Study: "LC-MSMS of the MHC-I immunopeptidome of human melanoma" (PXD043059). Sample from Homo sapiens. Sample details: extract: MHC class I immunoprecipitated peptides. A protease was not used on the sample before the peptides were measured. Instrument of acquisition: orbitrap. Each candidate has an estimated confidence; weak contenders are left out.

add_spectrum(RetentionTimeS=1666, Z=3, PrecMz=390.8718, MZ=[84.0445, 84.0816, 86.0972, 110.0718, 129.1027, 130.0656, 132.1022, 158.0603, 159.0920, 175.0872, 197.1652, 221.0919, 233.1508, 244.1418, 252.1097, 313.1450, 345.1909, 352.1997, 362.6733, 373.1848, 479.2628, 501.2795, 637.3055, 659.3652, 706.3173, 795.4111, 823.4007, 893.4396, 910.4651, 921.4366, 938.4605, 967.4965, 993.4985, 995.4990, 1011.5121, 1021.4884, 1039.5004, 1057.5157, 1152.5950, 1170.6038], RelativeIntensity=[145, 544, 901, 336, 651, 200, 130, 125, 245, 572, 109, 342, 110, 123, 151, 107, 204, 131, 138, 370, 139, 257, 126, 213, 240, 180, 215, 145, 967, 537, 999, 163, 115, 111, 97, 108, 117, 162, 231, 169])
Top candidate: RSEKWNHTL (firm)
PTMs: none; Calculated mass: 1169.5942 Da; Precursor error: -0.5 ppm; Explained intensity: 61%; Cleavages seen: 5 of 8; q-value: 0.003; Neutral mass: 1169.594 Da
Peak identities: b7 938.4605; a7 910.4651; immonium L/I 86.0972; immonium K-NH3 84.0816; b7-NH3 921.4366; b3 373.1848; immonium H 110.0718; b4 501.2795; immonium W 159.0920; a3 345.1909; p 1170.6038; int. NH 252.1097; immonium E-H2O 84.0445; y3-H2O 352.1997; y1 132.1022; b2 244.1418; b8 1039.5004; y2 233.1508; b8-H2O 1021.4884; a8 1011.5121